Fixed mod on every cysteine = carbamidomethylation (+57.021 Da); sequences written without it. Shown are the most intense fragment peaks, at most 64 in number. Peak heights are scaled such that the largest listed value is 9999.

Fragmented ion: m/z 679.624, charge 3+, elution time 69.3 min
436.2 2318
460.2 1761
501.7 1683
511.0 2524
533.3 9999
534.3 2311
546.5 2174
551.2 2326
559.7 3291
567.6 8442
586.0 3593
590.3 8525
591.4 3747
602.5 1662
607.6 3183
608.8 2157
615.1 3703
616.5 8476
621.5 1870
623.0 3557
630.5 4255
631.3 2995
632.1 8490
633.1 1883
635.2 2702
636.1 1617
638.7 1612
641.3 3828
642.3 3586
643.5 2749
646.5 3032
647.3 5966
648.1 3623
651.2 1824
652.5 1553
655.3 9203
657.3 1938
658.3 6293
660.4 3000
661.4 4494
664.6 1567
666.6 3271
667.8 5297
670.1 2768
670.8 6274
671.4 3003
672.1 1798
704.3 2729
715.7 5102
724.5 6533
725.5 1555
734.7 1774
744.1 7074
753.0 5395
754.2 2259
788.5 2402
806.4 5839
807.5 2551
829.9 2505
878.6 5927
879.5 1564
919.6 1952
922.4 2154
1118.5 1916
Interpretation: TRFGSCES(ph)LLESGPCTR - 0.45; or TRFGS(ph)CESLLESGPCTR - 0.30; or T(ph)RFGSCESLLESGPCTR - 0.25
The doubt is over which residue is modified.
Protein match: Myosin XVIIIb (Myo18b, E9PV66)
Assigned peaks for the leading candidate: {"436.2": "y3", "460.2": "y8++", "511.0": "b9-H3PO4++", "533.3": "y4", "534.3": "y4 M+1", "559.7": "b9++", "567.6": "b10-H3PO4++", "590.3": "y5", "591.4": "y5 M+1", "616.5": "b10++", "632.1": "b11-H3PO4++", "647.3": "precursor-H3PO4+++", "724.5": "b12++", "753.0": "b13++", "788.5": "y13++", "806.4": "y7", "807.5": "y7 M+1", "919.6": "y8", "1118.5": "b9"}

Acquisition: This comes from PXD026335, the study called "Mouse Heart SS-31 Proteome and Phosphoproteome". Taxonomy: Mus musculus. Recorded for this sample: material: heart; extract: phosphopeptide enrichment (Fe-IMAC); method: LTQ Orbitrap Velos, CID ion trap MS/MS. The digesting enzyme was trypsin. Peptides were fragmented with CID. MS2 resolution: low (0.5 m/z tolerance).